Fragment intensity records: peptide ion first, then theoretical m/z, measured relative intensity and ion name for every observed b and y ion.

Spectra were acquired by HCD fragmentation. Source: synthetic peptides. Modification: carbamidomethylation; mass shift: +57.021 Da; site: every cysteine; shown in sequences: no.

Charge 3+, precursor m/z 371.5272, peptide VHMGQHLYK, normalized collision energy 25
- 438.7234 Th, 100 <y7++>
- 507.2529 Th, 81 <y8++>
- 237.1346 Th, 70 <b2>
- 745.3992 Th, 47 <y6>
- 310.1761 Th, 40 <y2>
- 147.1128 Th, 37 <y1>
- 423.2602 Th, 26 <y3>
- 345.6606 Th, 21 <b6++>
- 373.2032 Th, 21 <y6++>
- 402.2027 Th, 16 <b7++>
- 560.3191 Th, 16 <y4>
- 280.6632 Th, 14 <y4++>
- 553.2551 Th, 12 <b5>
- 690.3140 Th, 9 <b6>
- 876.4396 Th, 9 <y7>
- 368.1751 Th, 5 <b3>
- 688.3777 Th, 2 <y5>

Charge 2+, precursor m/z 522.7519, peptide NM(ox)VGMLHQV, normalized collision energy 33
- 262.0856 Th, 100 <b2>
- 684.3497 Th, 83 <y6>
- 383.2037 Th, 53 <y3>
- 783.4182 Th, 40 <y7>
- 496.2878 Th, 15 <y4>
- 246.1448 Th, 14 <y2>
- 627.3283 Th, 9 <y5>
- 361.1540 Th, 8 <b3>
- 418.1755 Th, 4 <b4>
- 118.0863 Th, 3 <y1>
- 799.3589 Th, 2 <b7>
- 400.1831 Th, 1 <b7++>

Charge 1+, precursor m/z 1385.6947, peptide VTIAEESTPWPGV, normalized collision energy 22
- 555.2925 Th, 100 <y5>
- 1114.5415 Th, 47 <b10>
- 272.1605 Th, 26 <y3>
- 831.4094 Th, 21 <b8>
- 656.3402 Th, 13 <y6>
- 643.3297 Th, 8 <b6>
- 743.3723 Th, 7 <y7>
- 730.3618 Th, 3 <b7>
- 872.4149 Th, 3 <y8>
- 1001.4575 Th, 3 <y9>
- 1211.5942 Th, 3 <b11>
- 1268.6157 Th, 3 <b12>
- 458.2398 Th, 2 <y4>
- 514.2871 Th, 2 <b5>
- 1072.4945 Th, 2 <y10>

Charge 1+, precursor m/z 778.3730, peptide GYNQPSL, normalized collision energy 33
- 316.1867 Th, 100 <y3>
- 335.1350 Th, 47 <b3>
- 221.0921 Th, 36 <b2>
- 219.1339 Th, 27 <y2>
- 463.1936 Th, 15 <b4>
- 560.2463 Th, 3 <b5>

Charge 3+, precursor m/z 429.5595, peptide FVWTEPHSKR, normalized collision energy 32
- 624.3576 Th, 100 <y5>
- 312.6824 Th, 47 <y5++>
- 854.4479 Th, 46 <y7>
- 520.7672 Th, 31 <y8++>
- 753.4002 Th, 30 <y6>
- 175.1190 Th, 21 <y1>
- 390.2459 Th, 16 <y3>
- 427.7276 Th, 16 <y7++>
- 247.1441 Th, 12 <b2>
- 527.3049 Th, 12 <y4>
- 264.1561 Th, 11 <y4++>
- 570.3015 Th, 4 <y9++>
- 303.2139 Th, 3 <y2>
- 377.2037 Th, 3 <y6++>

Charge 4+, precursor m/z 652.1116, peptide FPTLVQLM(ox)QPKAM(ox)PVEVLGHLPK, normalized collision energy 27
- 759.3964 Th, 100 <b13++>
- 892.5251 Th, 95 <y8>
- 551.3300 Th, 55 <y5>
- 921.9783 Th, 45 <b16++>
- 664.4141 Th, 40 <y6>
- 686.3872 Th, 35 <b6>
- 716.3954 Th, 30 <y19+++>
- 763.4825 Th, 30 <y7>
- 788.0936 Th, 30 <b21+++>
- 244.1656 Th, 25 <y2>
- 685.8787 Th, 25 <b12++>
- 766.4369 Th, 25 <y14++>
- 245.1284 Th, 20 <b2>
- 750.3989 Th, 20 <b20+++>
- 754.0900 Th, 20 <y20+++>
- 787.7726 Th, 20 <y21+++>
- 820.4445 Th, 20 <b22+++>
- 147.1128 Th, 15 <y1>
- 346.1761 Th, 15 <b3>
- 382.2449 Th, 15 <y7++>
- 544.8268 Th, 15 <y10++>
- 683.3726 Th, 15 <y18+++>
- 857.4570 Th, 15 <b15++>
- 1074.5652 Th, 15 <b9>
- 332.7107 Th, 10 <y6++>
- 357.2496 Th, 10 <y3>
- 446.7662 Th, 10 <y8++>
- 459.2602 Th, 10 <b4>
- 558.3286 Th, 10 <b5>
- 903.9839 Th, 10 <y16++>
- 960.5259 Th, 10 <y17++>
- 1024.5552 Th, 10 <y18++>
- 1088.6462 Th, 10 <y10>
- 602.9917 Th, 5 <y16+++>
- 971.5125 Th, 5 <b17++>

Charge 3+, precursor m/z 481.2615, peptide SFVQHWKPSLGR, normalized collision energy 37
- 529.3093 Th, 100 <y5>
- 843.4835 Th, 32 <y7>
- 657.4042 Th, 31 <y6>
- 235.1077 Th, 23 <b2>
- 490.7749 Th, 21 <y8++>
- 432.2565 Th, 20 <y4>
- 265.1583 Th, 9 <y5++>
- 175.1190 Th, 8 <y1>
- 980.5425 Th, 8 <y8>
- 604.3384 Th, 7 <y10++>
- 345.2245 Th, 6 <y3>
- 232.1404 Th, 4 <y2>
- 329.2057 Th, 2 <y6++>
- 334.1761 Th, 2 <b3>
- 599.2936 Th, 2 <b5>
- 422.2454 Th, 1 <y7++>
- 554.8041 Th, 1 <y9++>

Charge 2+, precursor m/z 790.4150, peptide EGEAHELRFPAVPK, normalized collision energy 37
- 244.1656 Th, 100 <y2>
- 147.1128 Th, 32 <y1>
- 1237.5961 Th, 21 <b11>
- 1336.6644 Th, 18 <b12>
- 619.3016 Th, 14 <b11++>
- 583.7831 Th, 12 <b10++>
- 535.2567 Th, 11 <b9++>
- 461.7225 Th, 9 <b8++>
- 653.2526 Th, 9 <b6>
- 927.5775 Th, 7 <y8>
- 524.2100 Th, 6 <b5>
- 1056.6200 Th, 6 <y9>
- 1193.6790 Th, 6 <y10>
- 766.3366 Th, 5 <b7>
- 1069.5061 Th, 5 <b9>
- 187.0713 Th, 4 <b2>
- 316.1139 Th, 4 <b3>